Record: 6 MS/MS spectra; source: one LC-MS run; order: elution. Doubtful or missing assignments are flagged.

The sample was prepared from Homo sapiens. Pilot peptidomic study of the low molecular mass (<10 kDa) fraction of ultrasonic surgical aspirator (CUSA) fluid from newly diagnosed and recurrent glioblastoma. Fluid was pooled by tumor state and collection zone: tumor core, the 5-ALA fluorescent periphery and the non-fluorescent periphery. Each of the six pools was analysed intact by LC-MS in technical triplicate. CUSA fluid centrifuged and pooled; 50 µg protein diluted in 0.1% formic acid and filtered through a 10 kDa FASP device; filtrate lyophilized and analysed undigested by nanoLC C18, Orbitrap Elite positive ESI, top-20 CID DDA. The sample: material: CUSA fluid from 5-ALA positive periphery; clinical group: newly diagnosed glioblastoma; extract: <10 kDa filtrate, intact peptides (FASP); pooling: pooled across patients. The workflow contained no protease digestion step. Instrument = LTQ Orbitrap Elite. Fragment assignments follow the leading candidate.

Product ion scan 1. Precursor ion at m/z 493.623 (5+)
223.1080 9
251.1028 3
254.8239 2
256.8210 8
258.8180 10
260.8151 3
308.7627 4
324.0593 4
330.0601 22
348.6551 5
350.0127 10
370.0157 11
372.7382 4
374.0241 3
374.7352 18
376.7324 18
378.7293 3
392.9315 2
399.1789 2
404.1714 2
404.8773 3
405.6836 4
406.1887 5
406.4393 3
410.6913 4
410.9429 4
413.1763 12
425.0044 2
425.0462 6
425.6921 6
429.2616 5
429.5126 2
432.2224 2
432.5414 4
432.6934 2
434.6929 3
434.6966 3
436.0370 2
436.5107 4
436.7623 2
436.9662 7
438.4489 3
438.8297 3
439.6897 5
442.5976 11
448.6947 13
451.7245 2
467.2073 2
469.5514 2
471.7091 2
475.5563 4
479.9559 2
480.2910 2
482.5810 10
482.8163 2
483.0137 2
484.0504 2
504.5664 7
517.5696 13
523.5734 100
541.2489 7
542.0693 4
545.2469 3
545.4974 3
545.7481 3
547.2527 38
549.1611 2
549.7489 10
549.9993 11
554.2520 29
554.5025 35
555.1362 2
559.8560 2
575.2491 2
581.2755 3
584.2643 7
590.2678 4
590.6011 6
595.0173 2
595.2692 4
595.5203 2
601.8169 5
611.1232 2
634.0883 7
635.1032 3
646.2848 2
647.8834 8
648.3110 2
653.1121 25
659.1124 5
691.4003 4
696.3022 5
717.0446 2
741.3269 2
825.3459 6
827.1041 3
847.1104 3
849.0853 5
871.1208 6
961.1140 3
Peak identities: 648.3110 y(12)++, 432.5414 y(12)+++, 475.5563 y(13)+++, 504.5664 y(14)+++, 523.5734 y(15)+++, 547.2527 y(16)+++, 590.2678 y(17)+++, 251.1028 b(2), 581.2755 b(5), 696.3022 b(6), 348.6551 b(6)++, 825.3459 b(7), 413.1763 b(7)++, 448.6947 b(8)++, 404.1714 b(7)-H2O++, 439.6897 b(8)-H2O++, 223.1080 a(2), 590.6011 y(17)+++ 13C
Match: SYKMADEAGSEADHEGTHSTKRG
Match confidence: 90%
Could also be: none in contention
Mods: none; Protein's organism: Homo sapiens; Neutral mass: 2463.079 Da

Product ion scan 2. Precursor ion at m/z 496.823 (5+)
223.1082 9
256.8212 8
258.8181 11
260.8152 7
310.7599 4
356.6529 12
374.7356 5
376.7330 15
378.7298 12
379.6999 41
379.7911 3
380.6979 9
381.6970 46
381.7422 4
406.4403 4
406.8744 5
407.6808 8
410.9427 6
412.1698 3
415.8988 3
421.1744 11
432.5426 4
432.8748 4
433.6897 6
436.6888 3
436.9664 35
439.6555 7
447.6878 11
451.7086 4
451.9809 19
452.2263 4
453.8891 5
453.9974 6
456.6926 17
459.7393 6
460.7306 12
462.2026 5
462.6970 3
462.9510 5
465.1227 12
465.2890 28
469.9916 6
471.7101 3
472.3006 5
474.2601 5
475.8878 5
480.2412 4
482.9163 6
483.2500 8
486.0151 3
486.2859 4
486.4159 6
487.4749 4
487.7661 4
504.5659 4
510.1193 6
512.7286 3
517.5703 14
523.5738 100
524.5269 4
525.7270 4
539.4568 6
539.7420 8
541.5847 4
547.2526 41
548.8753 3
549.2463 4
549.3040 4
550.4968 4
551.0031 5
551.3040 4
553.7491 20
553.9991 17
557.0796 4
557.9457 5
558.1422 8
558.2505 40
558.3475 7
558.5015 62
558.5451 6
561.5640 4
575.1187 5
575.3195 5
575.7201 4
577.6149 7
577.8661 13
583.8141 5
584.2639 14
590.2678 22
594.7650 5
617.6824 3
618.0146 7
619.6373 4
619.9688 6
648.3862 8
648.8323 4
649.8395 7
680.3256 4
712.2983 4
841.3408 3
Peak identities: 432.5426 y(12)+++, 504.5659 y(14)+++, 523.5738 y(15)+++, 547.2526 y(16)+++, 590.2678 y(17)+++, 712.2983 b(6), 356.6529 b(6)++, 841.3408 b(7), 421.1744 b(7)++, 456.6926 b(8)++, 412.1698 b(7)-H2O++, 447.6878 b(8)-H2O++, 223.1082 a(2), 462.2026 int. KM(ox)AD, 432.8748 y(12)+++ 13C
Match: SYKM(ox)ADEAGSEADHEGTHSTKRG
Match confidence: 60%
Could also be: none in contention
Neutral mass: 2479.079 Da

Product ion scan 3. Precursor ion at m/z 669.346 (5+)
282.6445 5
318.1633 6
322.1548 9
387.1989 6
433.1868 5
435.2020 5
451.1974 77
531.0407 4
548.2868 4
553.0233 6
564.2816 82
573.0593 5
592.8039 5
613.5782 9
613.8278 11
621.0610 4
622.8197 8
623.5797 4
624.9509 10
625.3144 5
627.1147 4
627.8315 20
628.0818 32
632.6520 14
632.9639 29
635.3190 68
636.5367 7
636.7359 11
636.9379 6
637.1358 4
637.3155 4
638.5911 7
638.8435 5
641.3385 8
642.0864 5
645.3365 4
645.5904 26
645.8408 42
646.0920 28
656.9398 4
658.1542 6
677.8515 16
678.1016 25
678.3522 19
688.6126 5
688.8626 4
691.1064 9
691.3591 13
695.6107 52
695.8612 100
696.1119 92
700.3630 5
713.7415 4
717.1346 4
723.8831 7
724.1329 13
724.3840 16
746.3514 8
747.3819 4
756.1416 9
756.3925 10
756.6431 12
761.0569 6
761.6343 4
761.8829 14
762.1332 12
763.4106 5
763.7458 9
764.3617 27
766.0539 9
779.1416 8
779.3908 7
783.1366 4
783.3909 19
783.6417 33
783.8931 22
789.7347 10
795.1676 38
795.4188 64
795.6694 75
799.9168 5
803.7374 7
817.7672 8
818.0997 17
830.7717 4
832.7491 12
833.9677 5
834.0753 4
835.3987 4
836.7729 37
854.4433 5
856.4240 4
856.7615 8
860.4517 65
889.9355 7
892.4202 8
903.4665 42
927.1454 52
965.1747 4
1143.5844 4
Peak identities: nothing assigned
Match: unknown
Neutral mass: 3341.694 Da

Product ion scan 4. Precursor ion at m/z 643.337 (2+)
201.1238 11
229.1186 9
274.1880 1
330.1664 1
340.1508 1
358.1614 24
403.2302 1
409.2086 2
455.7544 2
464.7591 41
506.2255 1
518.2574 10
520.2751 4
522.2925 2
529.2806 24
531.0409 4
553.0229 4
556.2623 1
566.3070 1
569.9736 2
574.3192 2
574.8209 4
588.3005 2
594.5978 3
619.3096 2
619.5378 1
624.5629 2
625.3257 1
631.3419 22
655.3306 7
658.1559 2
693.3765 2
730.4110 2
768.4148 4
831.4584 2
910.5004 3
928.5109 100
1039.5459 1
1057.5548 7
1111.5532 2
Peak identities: 274.1880 y(2), 403.2302 y(3), 518.2574 y(4), 631.3419 y(5), 730.4110 y(6), 831.4584 y(7), 928.5109 y(8), 464.7591 y(8)++, 1057.5548 y(9), 529.2806 y(9)++, 229.1186 b(2), 358.1614 b(3), 556.2623 b(5), 655.3306 b(6), 768.4148 b(7), 1111.5532 b(10), 910.5004 y(8)-H2O, 455.7544 y(8)-H2O++, 1039.5459 y(9)-H2O, 520.2751 y(9)-H2O++, 340.1508 b(3)-H2O, 201.1238 a(2), 330.1664 a(3)
Match: DLEPTVIDEVR
Match confidence: 90%
Could also be: none in contention
Mods: none; Neutral mass: 1284.659 Da

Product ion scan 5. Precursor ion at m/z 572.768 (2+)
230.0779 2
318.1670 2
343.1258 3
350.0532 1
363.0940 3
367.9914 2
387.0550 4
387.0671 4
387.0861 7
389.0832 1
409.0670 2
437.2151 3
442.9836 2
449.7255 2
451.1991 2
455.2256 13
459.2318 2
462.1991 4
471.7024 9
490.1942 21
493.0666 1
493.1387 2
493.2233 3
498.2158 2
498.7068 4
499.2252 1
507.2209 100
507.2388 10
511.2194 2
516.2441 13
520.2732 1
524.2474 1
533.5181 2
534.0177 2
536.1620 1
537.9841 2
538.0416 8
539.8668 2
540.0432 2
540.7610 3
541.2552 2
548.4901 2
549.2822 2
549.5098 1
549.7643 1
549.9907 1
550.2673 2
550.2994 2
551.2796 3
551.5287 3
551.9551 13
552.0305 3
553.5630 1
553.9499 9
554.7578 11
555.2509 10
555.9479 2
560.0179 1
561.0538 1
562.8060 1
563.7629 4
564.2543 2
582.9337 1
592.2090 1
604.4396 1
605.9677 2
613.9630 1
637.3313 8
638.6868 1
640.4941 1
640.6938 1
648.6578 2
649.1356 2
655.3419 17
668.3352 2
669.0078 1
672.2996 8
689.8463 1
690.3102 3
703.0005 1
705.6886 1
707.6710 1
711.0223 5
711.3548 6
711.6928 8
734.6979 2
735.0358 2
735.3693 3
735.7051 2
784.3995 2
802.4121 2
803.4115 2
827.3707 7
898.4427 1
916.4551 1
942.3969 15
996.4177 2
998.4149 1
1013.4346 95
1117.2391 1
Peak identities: 318.1670 y(3), 455.2256 y(4), 655.3419 y(6), 802.4121 y(7), 916.4551 y(8), 516.2441 y(9)++, 343.1258 b(3), 490.1942 b(4), 690.3102 b(6), 827.3707 b(7), 942.3969 b(8), 471.7024 b(8)++, 1013.4346 b(9), 507.2209 b(9)++, 437.2151 y(4)-H2O, 550.2994 y(5)-H2O, 637.3313 y(6)-H2O, 784.3995 y(7)-H2O, 898.4427 y(8)-H2O, 449.7255 y(8)-H2O++, 507.2388 y(9)-H2O++, 672.2996 b(6)-H2O, 498.2158 b(9)-H2O++, 498.7068 b(9)-NH3++, 462.1991 a(4), 563.7629 precursor-H2O++, 564.2543 precursor-NH3++, 230.0779 int. DN
Match: (ac)-ADNFSLHDAL
Match confidence: 99%
Could also be: none in contention
Mods: acetylation on the N-terminus; Protein's organism: Homo sapiens; Neutral mass: 1143.521 Da

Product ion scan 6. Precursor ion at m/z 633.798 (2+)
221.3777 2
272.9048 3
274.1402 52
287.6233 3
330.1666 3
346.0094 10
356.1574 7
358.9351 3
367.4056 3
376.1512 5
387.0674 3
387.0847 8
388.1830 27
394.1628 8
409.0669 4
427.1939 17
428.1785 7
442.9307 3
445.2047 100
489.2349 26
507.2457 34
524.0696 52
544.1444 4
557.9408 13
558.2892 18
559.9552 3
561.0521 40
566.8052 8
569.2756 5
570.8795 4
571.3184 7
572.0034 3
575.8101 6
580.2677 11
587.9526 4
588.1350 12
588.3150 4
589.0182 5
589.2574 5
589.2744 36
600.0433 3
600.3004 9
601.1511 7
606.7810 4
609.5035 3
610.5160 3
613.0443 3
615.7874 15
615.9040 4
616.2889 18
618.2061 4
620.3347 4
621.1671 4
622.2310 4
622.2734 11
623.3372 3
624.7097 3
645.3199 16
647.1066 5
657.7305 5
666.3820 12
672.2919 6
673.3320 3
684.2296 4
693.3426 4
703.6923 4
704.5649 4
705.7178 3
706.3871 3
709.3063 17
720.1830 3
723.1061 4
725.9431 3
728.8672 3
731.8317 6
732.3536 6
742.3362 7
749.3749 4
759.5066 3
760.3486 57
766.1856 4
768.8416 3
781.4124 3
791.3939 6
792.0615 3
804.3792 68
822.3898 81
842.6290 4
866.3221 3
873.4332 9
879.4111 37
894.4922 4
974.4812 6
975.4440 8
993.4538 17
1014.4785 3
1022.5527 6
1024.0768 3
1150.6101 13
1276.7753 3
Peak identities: 274.1402 y(3), 388.1830 y(4), 445.2047 y(5), 558.2892 y(6), 645.3199 y(7), 760.3486 y(8), 873.4332 y(9), 974.4812 y(10), 394.1628 b(3), 507.2457 b(4), 622.2734 b(5), 709.3063 b(6), 822.3898 b(7), 879.4111 b(8), 993.4538 b(9), 427.1939 y(5)-H2O, 428.1785 y(5)-NH3, 742.3362 y(8)-H2O, 376.1512 b(3)-H2O, 489.2349 b(4)-H2O, 804.3792 b(7)-H2O, 975.4440 b(9)-H2O, 330.1666 int. TLD, 356.1574 int. GNPS
Match: (ac)-SYTLDSLGNPSA
Match confidence: 99%
Could also be: none in contention
Mods: acetylation on the N-terminus; Protein's organism: Homo sapiens; Neutral mass: 1265.581 Da